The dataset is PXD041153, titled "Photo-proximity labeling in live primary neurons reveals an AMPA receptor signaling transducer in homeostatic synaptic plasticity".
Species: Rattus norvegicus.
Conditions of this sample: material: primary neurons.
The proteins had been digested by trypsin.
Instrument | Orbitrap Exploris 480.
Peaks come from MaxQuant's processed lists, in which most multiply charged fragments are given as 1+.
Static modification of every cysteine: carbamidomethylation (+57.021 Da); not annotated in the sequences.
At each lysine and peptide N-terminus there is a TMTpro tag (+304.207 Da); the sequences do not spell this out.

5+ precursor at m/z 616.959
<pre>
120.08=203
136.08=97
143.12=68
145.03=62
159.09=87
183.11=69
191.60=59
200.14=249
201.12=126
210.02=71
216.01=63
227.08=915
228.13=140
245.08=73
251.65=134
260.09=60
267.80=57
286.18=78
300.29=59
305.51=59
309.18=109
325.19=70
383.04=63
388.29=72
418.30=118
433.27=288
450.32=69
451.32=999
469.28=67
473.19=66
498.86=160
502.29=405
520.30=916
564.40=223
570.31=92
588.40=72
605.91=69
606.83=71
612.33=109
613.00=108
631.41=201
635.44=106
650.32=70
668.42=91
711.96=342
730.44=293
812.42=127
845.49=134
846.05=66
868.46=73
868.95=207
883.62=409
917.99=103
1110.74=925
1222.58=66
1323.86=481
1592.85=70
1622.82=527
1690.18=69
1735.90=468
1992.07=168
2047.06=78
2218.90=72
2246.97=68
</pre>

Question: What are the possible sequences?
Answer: QSPINIDEDLTQVNVNLKK
Confidence: very high, 99%
Competing matches: none close

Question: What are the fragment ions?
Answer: 200.14 (int IN-CO) | 228.13 (int IN) | 245.08 (int DE) | 325.19 (int PIN) | 433.27 (b(1)) | 451.32 (y(1)) | 473.19 (int IDED) | 498.86 (y(3)^2+) | 502.29 (b(2)-H2O) | 520.30 (b(2)) | 711.96 (y(7)^2+) | 730.44 (b(4)) | 883.62 (y(2)) | 1110.74 (y(4)) | 1323.86 (y(6))

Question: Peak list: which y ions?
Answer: y1, y2, y3, y4, y6 and y7.

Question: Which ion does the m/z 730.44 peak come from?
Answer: It is b(4) at m/z 730.44: the first 4 residues (QSPI), charge 1+.

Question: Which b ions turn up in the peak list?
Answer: b1, b2 and b4.